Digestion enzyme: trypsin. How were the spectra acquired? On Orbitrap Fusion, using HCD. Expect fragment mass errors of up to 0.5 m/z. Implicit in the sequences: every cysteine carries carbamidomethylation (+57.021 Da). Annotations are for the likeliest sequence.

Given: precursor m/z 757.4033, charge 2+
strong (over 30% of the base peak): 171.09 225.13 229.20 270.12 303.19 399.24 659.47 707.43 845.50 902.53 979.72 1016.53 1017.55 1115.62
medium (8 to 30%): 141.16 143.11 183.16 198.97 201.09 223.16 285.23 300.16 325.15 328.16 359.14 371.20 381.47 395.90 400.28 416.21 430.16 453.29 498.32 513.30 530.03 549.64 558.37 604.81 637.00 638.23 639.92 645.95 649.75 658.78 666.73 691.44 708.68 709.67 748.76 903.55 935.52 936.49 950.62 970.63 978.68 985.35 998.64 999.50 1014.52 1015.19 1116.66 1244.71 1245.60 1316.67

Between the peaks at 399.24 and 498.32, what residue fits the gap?
Taking the difference yields 99.08, in agreement with valine (V), residue mass 99.07.

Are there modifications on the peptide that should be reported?
No, nothing to report.

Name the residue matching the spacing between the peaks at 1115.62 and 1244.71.
With a residue mass of 129.04, glutamate (E) matches the gap of 129.09.

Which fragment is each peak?
303.19 (y3), 416.21 (y4), 659.47 (y6), 845.50 (y8), 902.53 (y9), 1016.53 (y10), 1115.62 (y11), 558.37 (y11 2+), 1244.71 (y12), 171.09 (b2), 270.12 (b3), 399.24 (b4), 498.32 (b5), 229.20 (y2-NH3), 285.23 (y3-H2O), 513.30 (y5-NH3), 999.50 (y10-NH3), 143.11 (a2), 371.20 (a4), 400.28 (b4 isotope), 903.55 (y9 isotope), 1017.55 (y10 isotope), 1116.66 (y11 isotope), 1245.60 (y12 isotope)

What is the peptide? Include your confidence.
VAVEVNGSVENIGAR (confidence 99%)

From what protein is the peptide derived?
ATP-dependent protease ATPase subunit HslU (hslU, A9W0F3), residues 373 to 387.

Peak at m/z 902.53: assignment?
Ion: y9. m/z: 902.53. Corresponds to the last 9 residues (GSVENIGAR), charge 1+.

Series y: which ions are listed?
y3, y4, y6, y8, y9, y10, y11 and y12.

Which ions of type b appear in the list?
b2, b3, b4 and b5.